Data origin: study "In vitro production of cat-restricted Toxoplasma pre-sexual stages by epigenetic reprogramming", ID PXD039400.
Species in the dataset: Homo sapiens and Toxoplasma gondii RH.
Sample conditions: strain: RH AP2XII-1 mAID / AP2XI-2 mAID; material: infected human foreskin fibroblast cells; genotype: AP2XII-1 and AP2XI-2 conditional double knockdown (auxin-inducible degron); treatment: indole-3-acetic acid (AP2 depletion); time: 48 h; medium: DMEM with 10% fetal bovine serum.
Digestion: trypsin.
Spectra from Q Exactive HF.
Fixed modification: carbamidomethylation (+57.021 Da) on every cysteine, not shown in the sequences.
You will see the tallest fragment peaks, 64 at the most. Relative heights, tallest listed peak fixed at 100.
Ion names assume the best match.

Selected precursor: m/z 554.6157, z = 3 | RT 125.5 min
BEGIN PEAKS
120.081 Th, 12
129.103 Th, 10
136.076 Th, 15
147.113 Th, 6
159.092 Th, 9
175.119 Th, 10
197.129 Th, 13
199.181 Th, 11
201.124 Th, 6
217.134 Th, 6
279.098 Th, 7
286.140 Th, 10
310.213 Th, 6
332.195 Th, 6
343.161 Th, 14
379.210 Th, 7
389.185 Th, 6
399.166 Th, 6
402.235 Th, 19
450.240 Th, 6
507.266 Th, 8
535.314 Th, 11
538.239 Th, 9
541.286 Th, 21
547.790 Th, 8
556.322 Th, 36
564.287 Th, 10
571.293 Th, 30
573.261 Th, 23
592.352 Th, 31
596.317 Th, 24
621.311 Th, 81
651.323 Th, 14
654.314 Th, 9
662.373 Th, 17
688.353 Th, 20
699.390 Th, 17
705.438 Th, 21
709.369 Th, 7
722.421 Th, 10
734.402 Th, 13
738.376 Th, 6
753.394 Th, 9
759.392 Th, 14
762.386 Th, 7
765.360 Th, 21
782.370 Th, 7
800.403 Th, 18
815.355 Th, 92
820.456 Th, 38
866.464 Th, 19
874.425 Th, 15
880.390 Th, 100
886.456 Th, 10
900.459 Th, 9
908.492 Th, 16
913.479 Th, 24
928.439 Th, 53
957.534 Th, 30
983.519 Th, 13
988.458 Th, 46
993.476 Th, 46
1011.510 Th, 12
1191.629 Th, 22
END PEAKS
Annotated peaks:
- y1 +R, 175.119
- y3 +FG, 379.210
- y4 +A, 450.240
- y5 +G, 507.266
- y6 +G, 564.287
- y7 +G, 621.311
- y8 +L, 734.402
- y14++, 738.376
- b7, 815.355
- b8 +L, 928.439
- imm F, 120.081
What it could be:
#1 GEELRDDLLGGGAFGR | 99%
Formula: C70H112N22O25
Share of listed intensity explained: 24%
Bond coverage: 9 of 15
Protein match: Sap18 (Sin3 associated polypeptide p18),putative (BN1205_048010, V4ZG90)
Position in protein: 410-425
Organism: Toxoplasma gondii
Observed mass: 1660.825 Da
Stretches of unproven order: G1-E2, E3-D7, F14-G15